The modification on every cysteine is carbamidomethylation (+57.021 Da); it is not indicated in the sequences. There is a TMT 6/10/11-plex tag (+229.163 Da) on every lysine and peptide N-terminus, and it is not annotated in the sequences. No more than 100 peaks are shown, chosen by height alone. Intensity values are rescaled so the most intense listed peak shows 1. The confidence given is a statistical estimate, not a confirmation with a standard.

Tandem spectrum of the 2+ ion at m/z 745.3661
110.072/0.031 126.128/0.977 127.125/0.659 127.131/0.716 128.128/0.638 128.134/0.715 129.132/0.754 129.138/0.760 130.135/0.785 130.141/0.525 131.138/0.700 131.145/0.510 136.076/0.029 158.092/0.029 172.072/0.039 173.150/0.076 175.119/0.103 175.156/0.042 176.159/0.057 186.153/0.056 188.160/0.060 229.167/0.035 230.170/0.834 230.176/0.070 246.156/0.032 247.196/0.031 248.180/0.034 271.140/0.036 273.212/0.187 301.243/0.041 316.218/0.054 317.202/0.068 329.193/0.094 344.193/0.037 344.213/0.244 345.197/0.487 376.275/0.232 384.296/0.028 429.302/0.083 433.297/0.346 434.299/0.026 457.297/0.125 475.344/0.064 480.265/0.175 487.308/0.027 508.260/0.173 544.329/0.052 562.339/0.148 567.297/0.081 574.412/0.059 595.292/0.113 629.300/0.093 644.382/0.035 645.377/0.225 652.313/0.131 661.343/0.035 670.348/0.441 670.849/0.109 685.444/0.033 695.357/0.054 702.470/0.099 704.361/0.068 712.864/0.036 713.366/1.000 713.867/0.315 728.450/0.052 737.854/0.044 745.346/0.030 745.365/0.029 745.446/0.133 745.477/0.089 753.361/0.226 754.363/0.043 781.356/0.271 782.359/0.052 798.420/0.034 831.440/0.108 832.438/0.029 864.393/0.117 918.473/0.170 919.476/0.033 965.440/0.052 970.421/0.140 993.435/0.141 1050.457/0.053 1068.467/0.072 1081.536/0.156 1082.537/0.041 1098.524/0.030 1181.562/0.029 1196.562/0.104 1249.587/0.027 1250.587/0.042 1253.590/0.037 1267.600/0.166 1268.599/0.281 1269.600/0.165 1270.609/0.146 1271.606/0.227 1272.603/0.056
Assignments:
  713.366 precursor-CH4SO^2+
  126.128 reporter
  230.170 intact tag
  130.135 reporter
  129.138 reporter
  129.132 reporter
  127.131 reporter
  128.134 reporter
  131.138 reporter
  127.125 reporter
  128.128 reporter
  130.141 reporter
  131.145 reporter
  345.197 b1
  433.297 y2
  713.867 precursor-CH4SO^2+ iso1
  781.356 b5
  376.275 y1
  753.361 a5
  645.377 y4-CH4SO
  480.265 a2
  508.260 b2
  918.473 y7-CH4SO
  1081.536 y8-CH4SO
  562.339 y3
  993.435 b7-CH4SO
  652.313 b4
  864.393 b6-CH4SO
  595.292 b3
  831.440 y6-CH4SO
  567.297 a3
  317.202 a1
  1050.457 b8-CH4SO
  782.359 b5 iso1
  965.440 y7-NH3
  544.329 y3-H2O
  754.363 a5 iso1
  1082.537 y8-CH4SO iso1
  919.476 y7-CH4SO iso1
  832.438 y6-CH4SO iso1
  136.076 imm. Y
  745.365 precursor^2+
  434.299 y2 iso1
Likeliest peptide: DYSGEM(+15.99)EGK (0.99)
Molecular formula: C57[13C]8H102N12[15N]2O23S; Calculated monoisotopic mass: 1488.7172 Da; Explained intensity: 75%; Cleavages seen: 8 of 8; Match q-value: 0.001; Protein match: Dyslexia-associated protein KIAA0319-like protein (KIAA0319L, Q8IZA0); Organism: Homo sapiens; Stretches of unproven order: none

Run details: Sample source (organism): Homo sapiens. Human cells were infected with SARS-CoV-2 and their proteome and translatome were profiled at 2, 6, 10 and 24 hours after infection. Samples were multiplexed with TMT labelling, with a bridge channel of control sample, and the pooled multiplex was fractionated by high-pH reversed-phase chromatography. Conditions of this sample: run type: fraction series; material: cells; fraction: 2. Proteins were cut into peptides with trypsin. Spectra from Q Exactive HF, fragmentation method HCD.